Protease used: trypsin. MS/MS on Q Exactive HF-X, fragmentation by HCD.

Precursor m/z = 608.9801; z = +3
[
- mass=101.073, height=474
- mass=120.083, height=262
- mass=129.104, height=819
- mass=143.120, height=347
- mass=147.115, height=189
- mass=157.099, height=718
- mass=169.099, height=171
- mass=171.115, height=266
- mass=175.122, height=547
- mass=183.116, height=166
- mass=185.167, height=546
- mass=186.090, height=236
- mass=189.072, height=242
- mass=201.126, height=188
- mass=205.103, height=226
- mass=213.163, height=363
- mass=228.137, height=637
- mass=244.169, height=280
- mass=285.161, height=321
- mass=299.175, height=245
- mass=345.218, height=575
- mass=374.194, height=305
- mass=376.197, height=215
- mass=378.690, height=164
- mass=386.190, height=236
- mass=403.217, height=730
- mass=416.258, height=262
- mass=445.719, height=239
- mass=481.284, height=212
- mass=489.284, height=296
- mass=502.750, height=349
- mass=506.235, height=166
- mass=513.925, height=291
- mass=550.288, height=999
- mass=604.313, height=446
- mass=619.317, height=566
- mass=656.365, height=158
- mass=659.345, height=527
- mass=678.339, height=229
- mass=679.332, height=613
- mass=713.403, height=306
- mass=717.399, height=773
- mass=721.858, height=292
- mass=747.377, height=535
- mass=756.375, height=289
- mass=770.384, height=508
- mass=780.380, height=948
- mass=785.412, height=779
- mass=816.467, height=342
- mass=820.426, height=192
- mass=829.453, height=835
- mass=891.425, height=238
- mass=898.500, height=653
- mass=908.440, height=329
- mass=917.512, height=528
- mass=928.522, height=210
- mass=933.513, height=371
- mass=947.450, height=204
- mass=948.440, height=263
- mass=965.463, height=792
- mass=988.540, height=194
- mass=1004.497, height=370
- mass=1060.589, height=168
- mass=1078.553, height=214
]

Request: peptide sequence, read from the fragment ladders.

Precursor at m/z 608.9801 and 3+, hence neutral mass 1823.918 Da.

y ladder, starting at 19.018 for water plus a proton, read from the C-terminus:
y1 175.122: +156.104 = R
y3 403.217: +228.095 = a gap that could be D + L/I, or E + V, or M + P, or N + N
y4 550.288: +147.071 = F
y5 679.332: +129.044 = E
y6 780.380: +101.048 = T
y7 908.440: +128.060 = Q
y8 965.463: +57.023 = G
y9 1078.553: +113.090 = L/I
The whole peptide (MH+) lies 746.37 above the last y ion, matching a gap that this step does not resolve

Take a proton (1.007) as the start and read the b series from the N-terminus:
b? 506.235: +505.228 = a gap that this step does not resolve
b? 619.317: +113.082 = L/I
b? 747.377: +128.060 = Q

Reading, N- to C-terminus: [505.228 Da]LQLGQTEF[228.095 Da]R (unresolved stretches are given as masses). Read L as L or I.

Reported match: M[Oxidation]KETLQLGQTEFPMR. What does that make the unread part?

The gap of 505.228 is M[Oxidation]KET, calculated 505.221.
The gap of 228.095 is PM, calculated 228.093.
The peptide's calculated mass is 1823.891 Da.

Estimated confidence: secure
Peak assignments: {"550.29": "y4", "780.38": "y6", "965.46": "y8", "403.22": "y3", "679.33": "y5", "619.32": "b5", "175.12": "y1", "747.38": "b6", "101.07": "immonium Q", "908.44": "y7", "374.19": "b6(2+)", "948.44": "y8-17", "120.08": "immonium F", "445.72": "y7-18(2+)", "386.19": "y3-17", "1078.55": "y9", "947.45": "y8-18", "506.24": "b4"}
Probably co-isolated: GVAATVIDISNR [z=2] - b2 157.10, b3 228.14, b4 299.18, y3 376.20, y4 489.28, y5 604.31, y6 717.40, y7 816.47, y8 917.51